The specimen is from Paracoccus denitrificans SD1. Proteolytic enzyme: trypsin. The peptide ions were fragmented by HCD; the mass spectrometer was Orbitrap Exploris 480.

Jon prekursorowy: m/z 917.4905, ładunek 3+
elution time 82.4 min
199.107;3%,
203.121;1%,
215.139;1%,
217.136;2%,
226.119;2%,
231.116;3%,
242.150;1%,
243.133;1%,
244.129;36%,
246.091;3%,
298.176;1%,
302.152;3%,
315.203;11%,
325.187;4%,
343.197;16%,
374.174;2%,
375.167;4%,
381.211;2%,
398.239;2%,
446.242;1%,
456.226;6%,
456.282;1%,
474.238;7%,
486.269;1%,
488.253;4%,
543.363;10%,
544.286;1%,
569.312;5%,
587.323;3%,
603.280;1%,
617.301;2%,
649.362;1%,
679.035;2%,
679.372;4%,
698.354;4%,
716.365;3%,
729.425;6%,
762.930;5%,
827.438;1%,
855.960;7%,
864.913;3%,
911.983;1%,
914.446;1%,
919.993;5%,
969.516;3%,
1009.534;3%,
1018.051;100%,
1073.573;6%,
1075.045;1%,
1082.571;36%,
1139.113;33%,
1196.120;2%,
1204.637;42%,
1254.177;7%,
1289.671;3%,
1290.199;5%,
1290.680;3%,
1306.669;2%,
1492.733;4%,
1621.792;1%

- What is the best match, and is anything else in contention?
  TAAVMLEPVQGEGGIRPLSDADLAAIR
Probability correct: 99%

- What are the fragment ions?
  203.121 int VM-CO; 215.139 int LE-CO; 226.119 b3-H2O; 231.116 int VM; 242.150 int AAV; 243.133 int LE; 244.129 b3; 298.176 int PLS; 302.152 int AVM; 315.203 a4; 325.187 b4-H2O; 343.197 b4; 374.174 int MLE; 446.242 a5; 456.226 b5-H2O; 474.238 b5; 543.363 y5; 569.312 b6-H2O; 587.323 b6; 649.362 y12^2; 698.354 b7-H2O; 716.365 b7; 729.425 y7; 762.930 y15^2; 855.960 y17^2; 919.993 y18^2; 969.516 y19^2; 1009.534 y20-NH3^2; 1018.051 y20^2; 1073.573 y21-H2O^2; 1082.571 y21^2; 1139.113 y22^2; 1196.120 y23-NH3^2; 1204.637 y23^2; 1254.177 y24^2

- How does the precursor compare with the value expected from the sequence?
  Theoretical m/z = 917.4884, thus error = +2.3 ppm.